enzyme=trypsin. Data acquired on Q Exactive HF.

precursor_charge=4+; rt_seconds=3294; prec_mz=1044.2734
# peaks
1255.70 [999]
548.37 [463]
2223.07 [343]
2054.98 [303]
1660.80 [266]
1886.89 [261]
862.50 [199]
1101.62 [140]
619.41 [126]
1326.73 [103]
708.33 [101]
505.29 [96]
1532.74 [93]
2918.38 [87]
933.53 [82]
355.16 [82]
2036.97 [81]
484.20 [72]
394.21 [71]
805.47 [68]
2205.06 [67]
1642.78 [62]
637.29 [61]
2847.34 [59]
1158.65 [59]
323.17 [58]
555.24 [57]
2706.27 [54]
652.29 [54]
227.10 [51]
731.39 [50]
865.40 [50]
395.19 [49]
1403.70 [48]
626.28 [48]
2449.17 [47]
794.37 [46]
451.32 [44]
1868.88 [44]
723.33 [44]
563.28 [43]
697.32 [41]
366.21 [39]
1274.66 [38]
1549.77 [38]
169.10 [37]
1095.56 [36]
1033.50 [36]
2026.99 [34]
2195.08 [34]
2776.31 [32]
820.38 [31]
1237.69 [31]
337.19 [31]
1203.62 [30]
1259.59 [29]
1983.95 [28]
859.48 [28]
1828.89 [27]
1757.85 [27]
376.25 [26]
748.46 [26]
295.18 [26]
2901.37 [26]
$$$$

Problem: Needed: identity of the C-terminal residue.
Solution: Lysine (K)

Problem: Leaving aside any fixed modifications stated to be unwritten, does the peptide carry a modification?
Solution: Yes, report a TMTpro tag on K5 and a TMTpro tag on K37.

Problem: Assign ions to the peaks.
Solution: y(1) 451.32; y(2) 548.37; y(3) 619.41; y(4) 748.46; y(5) 805.47; y(6) 862.50; y(7) 933.53; y(9) 1101.62; y(10) 1158.65; y(11) 1255.70; y(12) 1326.73; b(5) 859.48; b(9) 1203.62; b(10) 1274.66; b(11) 1403.70; b(12) 1532.74; b(13) 1660.80; b(14) 1757.85; b(15) 1886.89; b(16) 1983.95; b(17) 2054.98; b(19) 2223.07; b(21) 2449.17; b(23) 2706.27; y(4)-NH3++ 366.21; y(11)-H2O 1237.69; b(13)-H2O 1642.78; b(15)-H2O 1868.88; b(17)-H2O 2036.97; b(19)-H2O 2205.06; b(26)-H2O 2901.37; a(17) 2026.99; a(19) 2195.08; internal PA 169.10; internal EP 227.10; internal APGP 323.17; internal PAPA 337.19; internal EQP 355.16; internal PGPAA 394.21; internal PEPA 395.19; internal EEQP 484.20; internal PEQEA 555.24; internal PEPAPA 563.28; internal PEQEAA 626.28; internal PAPEQE 652.29

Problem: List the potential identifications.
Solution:
  AEPEK[TMTpro]SEGAAEEQPEPAPAPEQEAAAPGPAAGGEAPK[TMTpro] - 99%

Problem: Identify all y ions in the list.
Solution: y1, y2, y3, y4, y5, y6, y7, y9, y10, y11 and y12.

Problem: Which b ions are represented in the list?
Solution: b5, b9, b10, b11, b12, b13, b14, b15, b16, b17, b19, b21 and b23.

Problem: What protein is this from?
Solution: Brain acid soluble protein 1 (Basp1, Q05175), residues 86 to 122.

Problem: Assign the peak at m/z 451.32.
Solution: m/z 451.32 is identified as y(1), representing the last residue (K), charge 1+.